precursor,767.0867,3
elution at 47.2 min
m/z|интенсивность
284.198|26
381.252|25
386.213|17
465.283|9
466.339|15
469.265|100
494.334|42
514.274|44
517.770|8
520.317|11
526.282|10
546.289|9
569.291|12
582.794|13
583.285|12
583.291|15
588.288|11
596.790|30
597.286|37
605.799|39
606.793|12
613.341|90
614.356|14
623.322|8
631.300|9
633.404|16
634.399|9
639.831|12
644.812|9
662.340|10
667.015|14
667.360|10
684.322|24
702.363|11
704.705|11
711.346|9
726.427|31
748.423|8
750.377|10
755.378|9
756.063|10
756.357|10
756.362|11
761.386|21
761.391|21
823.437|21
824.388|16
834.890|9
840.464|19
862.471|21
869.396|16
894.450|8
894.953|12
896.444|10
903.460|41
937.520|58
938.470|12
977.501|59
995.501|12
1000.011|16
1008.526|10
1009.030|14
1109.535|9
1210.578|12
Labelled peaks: 386.213 [y3 +NPR], 514.274 [y4 +Q], 613.341 [y5 +V], 726.427 [y6 +I], 840.464 [y7 +N], 937.520 [y8 +P], 469.265 [y8^2], 526.282 [y9^2 +N], 903.460 [y16^2], 1008.526 [y18^2 +PI], 284.198 [b3 +VAL], 381.252 [b4 +P], 494.334 [b5 +I], 823.437 [y7-NH3], 517.770 [y9-NH3^2], 894.450 [y16-H2O^2], 894.953 [y16-NH3^2], 1000.011 [y18-NH3^2], 466.339 [a5], 569.291 [PQTEI internal], 684.322 [PQTEID internal], 1009.030 [y18^2 isotope]
Peptide candidates:
  VALPIPQTEIDANPNIVQNPR (firm, 99%)
Share of listed intensity explained: 51%; Backbone bonds with an ion: 10 of 20; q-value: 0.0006; Neutral mass: 2298.238 Da; Stretches of unproven order: V1-L3, P6-A12, N19-R21

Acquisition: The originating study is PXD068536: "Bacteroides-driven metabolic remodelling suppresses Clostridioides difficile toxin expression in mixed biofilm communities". Sample: Phocaeicola dorei CL02T00C15. Conditions of this sample: strain: CL02T00C15; medium: SAB+ broth. Peptides were generated by digestion with trypsin. Data were collected on timsTOF Pro.